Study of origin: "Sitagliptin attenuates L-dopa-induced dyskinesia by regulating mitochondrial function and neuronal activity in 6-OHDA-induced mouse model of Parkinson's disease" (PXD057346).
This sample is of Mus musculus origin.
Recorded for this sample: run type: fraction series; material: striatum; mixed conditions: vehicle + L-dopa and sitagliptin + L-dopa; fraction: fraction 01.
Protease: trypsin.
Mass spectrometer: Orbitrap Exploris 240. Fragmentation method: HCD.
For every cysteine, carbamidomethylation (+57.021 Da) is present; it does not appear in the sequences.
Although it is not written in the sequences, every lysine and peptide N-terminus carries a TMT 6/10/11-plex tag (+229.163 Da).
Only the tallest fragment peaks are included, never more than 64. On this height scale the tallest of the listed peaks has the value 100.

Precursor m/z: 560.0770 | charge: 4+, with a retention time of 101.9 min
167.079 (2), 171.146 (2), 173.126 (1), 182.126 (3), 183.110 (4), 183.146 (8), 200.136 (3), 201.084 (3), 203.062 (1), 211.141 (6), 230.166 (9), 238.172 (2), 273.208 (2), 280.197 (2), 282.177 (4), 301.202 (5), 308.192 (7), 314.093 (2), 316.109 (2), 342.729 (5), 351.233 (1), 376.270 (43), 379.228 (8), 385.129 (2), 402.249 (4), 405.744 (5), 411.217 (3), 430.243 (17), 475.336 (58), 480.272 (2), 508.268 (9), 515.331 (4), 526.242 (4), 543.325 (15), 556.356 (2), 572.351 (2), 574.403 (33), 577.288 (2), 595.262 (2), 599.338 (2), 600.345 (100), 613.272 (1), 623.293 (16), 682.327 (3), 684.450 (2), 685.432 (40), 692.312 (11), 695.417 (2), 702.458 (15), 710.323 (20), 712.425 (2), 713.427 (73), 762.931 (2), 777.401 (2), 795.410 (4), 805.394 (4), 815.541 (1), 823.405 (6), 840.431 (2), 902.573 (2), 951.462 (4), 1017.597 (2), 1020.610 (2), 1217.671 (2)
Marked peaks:
183.146 → internal-LP-CO
201.084 → internal-AE
203.062 → internal-DS
211.141 → internal-LP
230.166 → tag ion
238.172 → y2++
273.208 → a1+
282.177 → internal-PLA
301.202 → b1+
308.192 → internal-LPP
316.109 → internal-AED
376.270 → y1+
379.228 → internal-PPLA
402.249 → a2+
411.217 → internal-PLAE
430.243 → b2+
475.336 → y2+
508.268 → internal-PPLAE
515.331 → a3+
526.242 → internal-PLAED
543.325 → b3+
572.351 → a4+
574.403 → y3+
600.345 → b4+
613.272 → internal-PLAEDS
623.293 → internal-PPLAED
684.450 → y4-H2O+
685.432 → y4-NH3+
695.417 → b5-H2O+
702.458 → y4+
713.427 → b5+
762.931 → y12++
815.541 → y5+
902.573 → y6+
1017.597 → y7+
1020.610 → b8+
1217.671 → y9+
Suggested sequence: AELGLPPLAEDSIQVVK
Reliability: firm, 99%
Competing matches: none
Molecular formula: C96[13C]8H175N21[15N]2O30
Bond coverage: 13 of 16
Protein: Striatin-interacting proteins 2 (Strip2, Q8C9H6)
Species: Mus musculus
Neutral mass: 2236.279 Da